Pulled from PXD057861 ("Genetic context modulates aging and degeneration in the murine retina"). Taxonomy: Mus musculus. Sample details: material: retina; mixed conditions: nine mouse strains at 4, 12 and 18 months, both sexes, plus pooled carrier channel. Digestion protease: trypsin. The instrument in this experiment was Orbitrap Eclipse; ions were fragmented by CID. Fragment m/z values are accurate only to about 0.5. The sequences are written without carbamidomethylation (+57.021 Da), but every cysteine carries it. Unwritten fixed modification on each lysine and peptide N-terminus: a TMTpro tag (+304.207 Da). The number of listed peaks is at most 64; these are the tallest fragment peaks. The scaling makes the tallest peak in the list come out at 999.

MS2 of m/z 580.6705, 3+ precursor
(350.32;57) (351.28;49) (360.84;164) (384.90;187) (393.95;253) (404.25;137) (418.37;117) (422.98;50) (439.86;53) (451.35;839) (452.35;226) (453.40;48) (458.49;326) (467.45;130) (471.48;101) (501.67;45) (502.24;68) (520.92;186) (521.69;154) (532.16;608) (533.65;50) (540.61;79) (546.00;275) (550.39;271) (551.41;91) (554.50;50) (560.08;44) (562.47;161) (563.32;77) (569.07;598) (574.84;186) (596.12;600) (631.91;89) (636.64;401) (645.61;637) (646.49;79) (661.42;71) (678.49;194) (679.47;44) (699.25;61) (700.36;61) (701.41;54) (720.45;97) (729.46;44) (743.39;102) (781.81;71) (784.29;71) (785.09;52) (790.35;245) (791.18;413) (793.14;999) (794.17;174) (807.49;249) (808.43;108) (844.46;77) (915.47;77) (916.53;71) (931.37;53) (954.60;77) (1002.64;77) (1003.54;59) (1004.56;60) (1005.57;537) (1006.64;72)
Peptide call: SGLHSFEQVK - 99%
PTMs: only the fixed ones; Calculated monoisotopic mass: 1738.9863 Da; Intensity explained: 47%; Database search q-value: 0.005; Protein match: Long-chain-fatty-acid--CoA ligase 6 (Acsl6, Q91WC3); Protein positions: 645-654; Taxon: Mus musculus; Stretches of unproven order: S1-L3
Ions assigned:
(350.32;57)(b4(2+)) (351.28;49)(?) (360.84;164)(?) (384.90;187)(b5-H2O(2+)) (393.95;253)(b5(2+)) (404.25;137)(y4(2+)) (418.37;117)(?) (422.98;50)(?) (439.86;53)(?) (451.35;839)(y1) (452.35;226)(y1 M+1) (453.40;48)(?) (458.49;326)(b6-H2O(2+)) (467.45;130)(b6(2+)) (471.48;101)(?) (501.67;45)(?) (502.24;68)(?) (520.92;186)(?) (521.69;154)(?) (532.16;608)(b7(2+)) (533.65;50)(?) (540.61;79)(?) (546.00;275)(?) (550.39;271)(y2) (551.41;91)(y2 M+1) (554.50;50)(?) (560.08;44)(?) (562.47;161)(b3) (563.32;77)(b3 M+1) (569.07;598)(?) (574.84;186)(precursor-H2O(3+)) (596.12;600)(b8(2+)) (631.91;89)(?) (636.64;401)(?) (645.61;637)(b9(2+)) (646.49;79)(?) (661.42;71)(y3-NH3) (678.49;194)(y3) (679.47;44)(y3 M+1) (699.25;61)(?) (700.36;61)(?) (701.41;54)(?) (720.45;97)(?) (729.46;44)(?) (743.39;102)(?) (781.81;71)(?) (784.29;71)(?) (785.09;52)(?) (790.35;245)(?) (791.18;413)(?) (793.14;999)(?) (794.17;174)(?) (807.49;249)(y4) (808.43;108)(y4 M+1) (844.46;77)(?) (915.47;77)(?) (916.53;71)(?) (931.37;53)(?) (954.60;77)(y5) (1002.64;77)(?) (1003.54;59)(?) (1004.56;60)(?) (1005.57;537)(?) (1006.64;72)(?)